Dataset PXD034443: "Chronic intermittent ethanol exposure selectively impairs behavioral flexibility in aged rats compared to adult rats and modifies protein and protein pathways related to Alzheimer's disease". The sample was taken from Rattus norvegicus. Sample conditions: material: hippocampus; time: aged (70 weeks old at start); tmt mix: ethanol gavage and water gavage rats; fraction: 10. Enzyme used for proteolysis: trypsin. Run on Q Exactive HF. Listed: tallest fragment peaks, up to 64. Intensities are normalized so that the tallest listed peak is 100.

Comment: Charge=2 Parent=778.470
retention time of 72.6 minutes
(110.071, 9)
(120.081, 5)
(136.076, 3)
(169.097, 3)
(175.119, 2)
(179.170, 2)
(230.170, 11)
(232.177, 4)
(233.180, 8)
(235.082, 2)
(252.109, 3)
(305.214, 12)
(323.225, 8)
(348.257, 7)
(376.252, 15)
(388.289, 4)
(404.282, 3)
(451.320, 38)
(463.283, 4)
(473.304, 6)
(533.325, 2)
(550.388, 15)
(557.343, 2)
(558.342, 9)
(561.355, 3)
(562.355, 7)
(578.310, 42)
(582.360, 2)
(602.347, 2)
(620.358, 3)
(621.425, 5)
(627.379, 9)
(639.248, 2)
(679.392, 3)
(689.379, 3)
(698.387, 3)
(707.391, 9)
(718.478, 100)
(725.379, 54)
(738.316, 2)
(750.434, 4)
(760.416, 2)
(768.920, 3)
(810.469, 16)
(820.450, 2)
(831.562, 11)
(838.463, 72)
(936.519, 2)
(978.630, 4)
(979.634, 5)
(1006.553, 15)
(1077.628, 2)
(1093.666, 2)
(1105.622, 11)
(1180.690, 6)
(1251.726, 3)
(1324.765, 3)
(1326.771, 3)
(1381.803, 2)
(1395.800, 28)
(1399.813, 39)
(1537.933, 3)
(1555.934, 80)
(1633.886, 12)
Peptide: [+304.2071]-ASDFLPAVK[+304.2071]
Assignment confidence: 0.99
Not ruled out: none
Mods: a TMTpro tag on the N-terminus and a TMTpro tag on K9 | Molecular formula: C60[13C]14H120N12[15N]4O19 | Theoretical neutral mass: 1554.9267 Da | Matched intensity: 69% | Backbone bonds with an ion: 8 of 8 | From protein: Katanin p80 WD40 repeat-containing subunit B1 (Katnb1, A0A0G2JX20) | Position in protein: 467-475 | Taxon: Rattus norvegicus | Order not shown by the fragments: none
Assignments: y4 at 718.478; precursor at 1555.934; b5 at 838.463; b4 at 725.379; b3 at 578.310; y1 at 451.320; a5 at 810.469; y2 at 550.388; b7 at 1006.553; b1 at 376.252; whole tag at 305.214; y5 at 831.562; b8 at 1105.622; a1 at 348.257; y8 at 1180.690; F immonium at 120.081; y3 at 621.425; b2 at 463.283; y6 at 978.630; int PA at 169.097; a8 at 1077.628; b5-H2O at 820.450; y7 at 1093.666